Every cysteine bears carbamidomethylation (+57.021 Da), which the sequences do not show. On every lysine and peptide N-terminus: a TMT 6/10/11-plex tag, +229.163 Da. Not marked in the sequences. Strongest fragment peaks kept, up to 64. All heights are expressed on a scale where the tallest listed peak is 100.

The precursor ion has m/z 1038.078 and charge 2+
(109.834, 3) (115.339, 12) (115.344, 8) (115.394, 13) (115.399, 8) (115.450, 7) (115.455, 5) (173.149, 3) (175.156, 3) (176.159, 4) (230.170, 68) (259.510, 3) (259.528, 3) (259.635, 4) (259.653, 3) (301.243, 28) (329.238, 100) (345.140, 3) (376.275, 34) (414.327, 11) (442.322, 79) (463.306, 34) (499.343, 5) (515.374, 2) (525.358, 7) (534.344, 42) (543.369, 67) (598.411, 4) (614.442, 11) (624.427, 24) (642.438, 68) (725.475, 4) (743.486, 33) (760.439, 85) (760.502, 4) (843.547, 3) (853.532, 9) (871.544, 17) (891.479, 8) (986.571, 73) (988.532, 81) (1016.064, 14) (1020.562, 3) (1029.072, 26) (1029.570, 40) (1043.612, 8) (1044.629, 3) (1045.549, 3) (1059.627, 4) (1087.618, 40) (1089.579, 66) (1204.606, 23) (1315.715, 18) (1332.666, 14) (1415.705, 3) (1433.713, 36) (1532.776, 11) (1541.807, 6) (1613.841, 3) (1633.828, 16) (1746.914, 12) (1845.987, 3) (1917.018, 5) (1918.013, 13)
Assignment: VITVTQDTPMPEASK [confident, 99%]
Modified residues: only the fixed ones
Intensity explained: 89%
Protein match: CBS domain-containing protein (DQK91_10005, A0A6P1ZHV5)
Protein positions: 11-25
Organism: Oceanidesulfovibrio marinus
Observed mass: 2074.141 Da
Peptide ends: one end was not made by the enzyme
Order not shown by the fragments: P11-E12
Identified fragments:
* 230.17 = intact tag
* 301.24 = a1
* 329.24 = b1
* 345.14 = internal-TQD
* 376.28 = y1
* 414.33 = a2
* 442.32 = b2
* 463.31 = y2
* 515.37 = a3
* 525.36 = b3-H2O
* 534.34 = y3
* 543.37 = b3
* 614.44 = a4
* 624.43 = b4-H2O
* 642.44 = b4
* 725.48 = b5-H2O
* 743.49 = b5
* 760.44 = y5
* 843.55 = a6
* 853.53 = b6-H2O
* 871.54 = b6
* 891.48 = y6
* 986.57 = b7
* 988.53 = y7
* 1029.07 = precursor-H2O++
* 1029.57 = precursor-NH3++
* 1059.63 = a8
* 1087.62 = b8
* 1089.58 = y8
* 1204.61 = y9
* 1315.72 = b10
* 1332.67 = y10
* 1415.71 = y11-H2O
* 1433.71 = y11
* 1532.78 = y12
* 1541.81 = b12
* 1633.83 = y13
* 1746.91 = y14

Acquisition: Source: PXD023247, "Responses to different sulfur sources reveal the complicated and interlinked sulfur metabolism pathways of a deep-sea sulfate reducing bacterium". Sampled organism(s): Oceanidesulfovibrio marinus. Sample details: run type: fraction series; strain: CS1; material: cells. Peptides were generated by digestion with trypsin. The instrument in this experiment was Q Exactive Plus; ions were fragmented by HCD.